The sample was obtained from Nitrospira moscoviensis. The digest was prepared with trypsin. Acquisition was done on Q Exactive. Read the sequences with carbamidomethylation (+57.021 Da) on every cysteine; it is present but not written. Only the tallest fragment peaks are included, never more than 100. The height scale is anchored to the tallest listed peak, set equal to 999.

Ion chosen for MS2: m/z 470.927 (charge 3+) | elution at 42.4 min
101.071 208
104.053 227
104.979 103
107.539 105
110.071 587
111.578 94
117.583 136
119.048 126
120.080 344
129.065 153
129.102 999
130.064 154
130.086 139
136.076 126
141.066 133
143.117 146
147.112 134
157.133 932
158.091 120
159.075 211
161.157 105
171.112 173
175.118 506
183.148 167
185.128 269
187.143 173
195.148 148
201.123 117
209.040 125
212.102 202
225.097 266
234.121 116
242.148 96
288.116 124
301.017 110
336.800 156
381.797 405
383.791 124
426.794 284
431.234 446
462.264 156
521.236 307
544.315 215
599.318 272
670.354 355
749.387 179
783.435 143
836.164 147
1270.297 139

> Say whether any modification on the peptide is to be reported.
No, there is none to report.

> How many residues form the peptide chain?
Number of residues: 14.

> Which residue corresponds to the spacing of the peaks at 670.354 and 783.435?
The residue mass of leucine or isoleucine (L/I) is 113.084, which matches the gap of 113.081.

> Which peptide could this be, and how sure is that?
1. ALGVGTELAHSSIR (0.99)

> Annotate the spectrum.
y1 at 175.118, y4 at 462.264, y5 at 599.318, y6 at 670.354, y7 at 783.435, b2 at 185.128, b3 at 242.148, y1-NH3 at 158.091, a2 at 157.133, internal GTE at 288.116, immonium H at 110.071